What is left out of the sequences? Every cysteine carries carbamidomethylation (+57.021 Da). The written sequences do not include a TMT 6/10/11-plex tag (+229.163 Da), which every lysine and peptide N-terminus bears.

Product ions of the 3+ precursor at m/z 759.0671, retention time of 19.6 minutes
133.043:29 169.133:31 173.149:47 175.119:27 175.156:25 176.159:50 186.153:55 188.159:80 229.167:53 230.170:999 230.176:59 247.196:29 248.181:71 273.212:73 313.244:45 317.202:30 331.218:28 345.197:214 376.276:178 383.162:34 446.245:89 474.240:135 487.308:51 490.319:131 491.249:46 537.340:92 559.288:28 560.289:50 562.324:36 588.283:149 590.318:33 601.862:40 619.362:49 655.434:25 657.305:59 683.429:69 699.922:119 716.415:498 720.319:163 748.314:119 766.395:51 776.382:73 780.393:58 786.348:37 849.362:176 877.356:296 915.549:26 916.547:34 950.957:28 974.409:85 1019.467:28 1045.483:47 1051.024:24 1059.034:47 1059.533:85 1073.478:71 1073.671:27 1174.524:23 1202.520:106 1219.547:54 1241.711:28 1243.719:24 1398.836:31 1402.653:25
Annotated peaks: 376.276 y1 +K; 490.319 y2 +N; 619.362 y3 +E; 716.415 y4 +P; 1073.671 y5 +K; 537.340 y5++; 601.862 y6++ +E; 1398.836 y8 +PV; 699.922 y8++; 345.197 b1 +D; 474.240 b2 +E; 588.283 b3 +N; 748.314 b4 +C; 877.356 b5 +E; 974.409 b6 +P; 1073.478 b7 +V; 1202.520 b8 +E; 780.393 b9++ +K; 317.202 a1; 446.245 a2; 560.289 a3; 720.319 a4; 849.362 a5; 1045.483 a7; 1174.524 a8; 487.308 EK internal; 683.429 PVEK internal; 133.043 Imm-C(cam); 230.170 tag ion
Top candidate: DENCEPVEKPENK
Estimated confidence: 0.99
PTMs: only the fixed ones
Calculated mass: 2274.1770 Da
Matched intensity: 73%
Bonds covered: 12 of 12
Organism: Rattus norvegicus
Residues whose order the peaks leave open: none

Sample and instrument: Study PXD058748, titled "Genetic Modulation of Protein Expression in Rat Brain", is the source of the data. Material from Rattus norvegicus was analysed. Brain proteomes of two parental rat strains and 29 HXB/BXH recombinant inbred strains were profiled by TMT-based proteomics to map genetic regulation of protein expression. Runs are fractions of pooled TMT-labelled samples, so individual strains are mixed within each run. Sample conditions: material: whole brain. Digestion protease: trypsin. Precursors were fragmented using HCD; instrument: Orbitrap Fusion.